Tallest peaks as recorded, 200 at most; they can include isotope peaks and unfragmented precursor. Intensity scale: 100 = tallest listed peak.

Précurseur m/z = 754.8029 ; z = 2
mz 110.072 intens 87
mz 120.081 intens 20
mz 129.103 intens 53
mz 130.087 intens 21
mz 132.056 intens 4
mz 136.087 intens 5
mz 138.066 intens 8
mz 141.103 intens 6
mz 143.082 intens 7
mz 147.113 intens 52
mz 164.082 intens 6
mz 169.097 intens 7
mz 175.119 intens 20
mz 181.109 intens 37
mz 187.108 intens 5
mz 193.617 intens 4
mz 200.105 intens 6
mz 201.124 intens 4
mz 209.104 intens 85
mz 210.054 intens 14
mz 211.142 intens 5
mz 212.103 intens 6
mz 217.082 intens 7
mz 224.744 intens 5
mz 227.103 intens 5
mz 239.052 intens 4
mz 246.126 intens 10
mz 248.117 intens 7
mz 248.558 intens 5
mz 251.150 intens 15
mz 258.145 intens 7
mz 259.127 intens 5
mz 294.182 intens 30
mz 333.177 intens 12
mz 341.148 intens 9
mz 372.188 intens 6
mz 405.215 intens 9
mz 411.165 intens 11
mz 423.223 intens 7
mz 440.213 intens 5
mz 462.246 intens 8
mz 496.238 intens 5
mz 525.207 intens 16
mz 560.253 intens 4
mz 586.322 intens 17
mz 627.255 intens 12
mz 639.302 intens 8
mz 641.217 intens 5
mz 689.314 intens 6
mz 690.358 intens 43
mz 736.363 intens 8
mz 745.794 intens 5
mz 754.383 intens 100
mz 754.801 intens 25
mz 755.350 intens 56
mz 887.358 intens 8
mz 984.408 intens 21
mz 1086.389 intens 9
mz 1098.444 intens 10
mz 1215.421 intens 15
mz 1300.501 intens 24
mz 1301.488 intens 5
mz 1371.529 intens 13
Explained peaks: none made
Candidate: none found

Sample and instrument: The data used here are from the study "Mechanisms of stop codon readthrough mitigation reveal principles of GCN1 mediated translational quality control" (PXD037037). Species in the dataset: Caenorhabditis elegans and Homo sapiens. The enzyme used for digestion was trypsin. Acquisition details: instrument Q Exactive HF, fragmentation HCD.